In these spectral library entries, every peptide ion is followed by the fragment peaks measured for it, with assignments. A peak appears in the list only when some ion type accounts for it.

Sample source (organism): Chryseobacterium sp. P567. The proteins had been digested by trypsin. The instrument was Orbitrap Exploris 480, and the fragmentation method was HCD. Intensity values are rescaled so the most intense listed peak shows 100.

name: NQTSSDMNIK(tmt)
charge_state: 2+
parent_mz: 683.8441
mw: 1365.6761
mz: [1124.579, 1023.531, 936.501, 849.470, 734.442, 633.250, 603.402, 586.377, 489.359, 413.177, 391.146, 376.275, 344.156, 327.128, 326.144, 290.098, 243.108, 230.170, 226.082, 225.098, 215.114]
intensity: [14, 22, 19, 14, 30, 3, 39, 5, 36, 4, 3, 100, 13, 9, 8, 3, 79, 37, 50, 4, 5]
assignment: ["y8", "y7", "y6", "y5", "y4", "b6", "y3", "y3-NH3", "y2", "b4-H2O", "internal TSSD", "y1", "b3", "b3-NH3", "b3-H2O", "internal SSD", "b2", "cleaved tag", "b2-NH3", "b2-H2O", "a2"]
Match confidence: 0.99

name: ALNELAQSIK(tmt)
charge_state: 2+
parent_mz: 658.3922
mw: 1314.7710
mz: [1131.654, 1017.614, 999.603, 888.570, 871.545, 775.486, 758.458, 757.476, 704.449, 687.423, 686.440, 612.332, 576.392, 558.381, 541.301, 524.271, 523.291, 489.359, 428.214, 411.187, 410.203, 400.218, 376.275, 357.177, 339.166, 329.182, 314.171, 313.188, 299.171, 296.161, 287.135, 244.092, 243.134, 230.170, 228.134, 226.082, 216.098, 215.139, 201.123, 200.102, 198.087, 185.128, 157.133]
intensity: [4, 9, 2, 25, 3, 100, 3, 4, 63, 20, 10, 5, 77, 4, 6, 2, 2, 38, 33, 15, 3, 9, 77, 32, 10, 3, 3, 3, 26, 3, 3, 49, 4, 33, 9, 14, 12, 2, 2, 5, 2, 23, 23]
assignment: ["y8", "y7", "y7-H2O", "y6", "y6-NH3", "y5", "y5-NH3", "y5-H2O", "y4", "y4-NH3", "y4-H2O", "b6", "y3", "y3-H2O", "b5", "b5-NH3", "b5-H2O", "y2", "b4", "b4-NH3", "b4-H2O", "a4", "y1", "internal LNE", "internal LNE-H2O", "internal QSI", "internal ELA", "internal LAQ", "b3", "internal ELA-H2O", "internal AQS", "internal NE", "internal EL", "cleaved tag", "internal LN", "internal NE-H2O", "internal QS", "internal EL-CO", "internal SI", "internal AQ", "internal QS-H2O", "b2", "a2"]
Match confidence: 0.99